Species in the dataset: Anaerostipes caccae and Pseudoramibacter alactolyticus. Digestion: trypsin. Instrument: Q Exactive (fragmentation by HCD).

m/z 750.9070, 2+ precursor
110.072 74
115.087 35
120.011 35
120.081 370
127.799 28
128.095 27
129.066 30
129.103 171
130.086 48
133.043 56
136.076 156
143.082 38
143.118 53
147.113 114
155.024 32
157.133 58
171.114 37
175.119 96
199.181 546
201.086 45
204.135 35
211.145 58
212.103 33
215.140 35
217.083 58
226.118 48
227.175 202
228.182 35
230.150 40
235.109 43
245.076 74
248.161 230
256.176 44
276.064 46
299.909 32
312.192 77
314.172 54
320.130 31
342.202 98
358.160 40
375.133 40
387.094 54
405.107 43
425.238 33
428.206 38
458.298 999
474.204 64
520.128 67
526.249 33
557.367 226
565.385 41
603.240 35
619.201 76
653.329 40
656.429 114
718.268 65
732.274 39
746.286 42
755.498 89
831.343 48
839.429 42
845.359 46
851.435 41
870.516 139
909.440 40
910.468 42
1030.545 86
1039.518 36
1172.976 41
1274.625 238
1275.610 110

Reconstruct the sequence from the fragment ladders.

The precursor appears at m/z 750.9070 with charge 2+; its neutral mass is 1499.799 Da.

The y-ion series, read from the C-terminus, with a start of 19.018 (water plus a proton):
y1 147.113: +128.095 = K
y2 248.161: +101.048 = T
y4 458.298: +210.137 = maybe L/I + P; order not shown
y5 557.367: +99.069 = V
y6 656.429: +99.062 = V
y7 755.498: +99.069 = V
y8 870.516: +115.018 = D
y9 1030.545: +160.029 = C(+57.02)
y11 1274.625: +244.080 = maybe D + E, or M(+15.99) + P; order not shown
Taking the last y ion from MH+ leaves 226.18 = a gap consistent with L/I + L/I

Start at 1.007 (a proton) and follow the b series from the N-terminus:
b2 227.175: +226.168 = a gap consistent with L/I + L/I
b3 342.202: +115.027 = D
b(n) 845.359: +503.157 = a gap (residues unknown)

From b 342.202, y 1030.545 and the neutral mass: 129.07 = E

So far the sequence reads <226.168>DEC(cam)DVVV<210.137>TK, with masses in place of the unread parts.

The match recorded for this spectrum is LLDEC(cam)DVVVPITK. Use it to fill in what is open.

226.168: LL, 226.168 by calculation
210.137: PI, 210.137 by calculation
Peptide mass: 1499.791 Da (calculated).

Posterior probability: 0.99
Assigned peaks:
y1-H2O 129.103
y1-NH3 130.086
immonium C(cam) 133.043
y1 147.113
a2 199.181
internal-PI 211.145
internal-IT 215.140
internal-DE-CO 217.083
b2 227.175
b2 M+1 228.182
y2-H2O 230.150
internal-DE 245.076
y2 248.161
internal-C(cam)D 276.064
internal-PIT 312.192
internal-DVV 314.172
b3 342.202
internal-LDE 358.160
internal-C(cam)DV 375.133
internal-DEC(cam)-H2O 387.094
internal-DEC(cam) 405.107
y4 458.298
internal-C(cam)DVV 474.204
y5 557.367
y6 656.429
y7 755.498
b7 845.359
y8 870.516
y9 1030.545
y11 1274.625